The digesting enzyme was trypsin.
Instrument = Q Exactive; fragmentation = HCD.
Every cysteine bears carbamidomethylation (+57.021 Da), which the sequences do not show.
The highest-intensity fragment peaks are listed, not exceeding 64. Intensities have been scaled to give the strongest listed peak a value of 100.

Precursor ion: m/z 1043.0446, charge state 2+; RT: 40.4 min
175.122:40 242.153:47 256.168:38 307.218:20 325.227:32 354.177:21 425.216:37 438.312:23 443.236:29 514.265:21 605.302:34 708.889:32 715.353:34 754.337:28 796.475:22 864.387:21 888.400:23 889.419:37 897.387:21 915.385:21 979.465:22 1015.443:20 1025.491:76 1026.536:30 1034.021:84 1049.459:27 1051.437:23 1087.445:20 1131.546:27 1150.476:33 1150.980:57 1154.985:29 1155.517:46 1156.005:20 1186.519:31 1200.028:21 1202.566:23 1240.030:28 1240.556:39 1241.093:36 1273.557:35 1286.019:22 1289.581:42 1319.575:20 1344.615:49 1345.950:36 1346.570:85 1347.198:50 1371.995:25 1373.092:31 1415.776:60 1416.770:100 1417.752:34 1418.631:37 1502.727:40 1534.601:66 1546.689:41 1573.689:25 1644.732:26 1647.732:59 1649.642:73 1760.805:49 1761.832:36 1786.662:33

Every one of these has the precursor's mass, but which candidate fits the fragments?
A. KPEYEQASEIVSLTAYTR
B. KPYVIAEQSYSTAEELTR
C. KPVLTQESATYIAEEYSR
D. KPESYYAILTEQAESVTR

It is C, KPVLTQESATYIAEEYSR.

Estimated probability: 99%
Annotated peaks:
- y1, 175.12
- b3-H2O, 307.22
- b3, 325.23
- y3, 425.22
- b4, 438.31
- y6, 754.34
- p-H2O++, 1034.02
- y9, 1131.55
- y10, 1202.57
- y11, 1289.58
- y12, 1418.63
- y13, 1546.69
- y14, 1647.73
- y15, 1760.81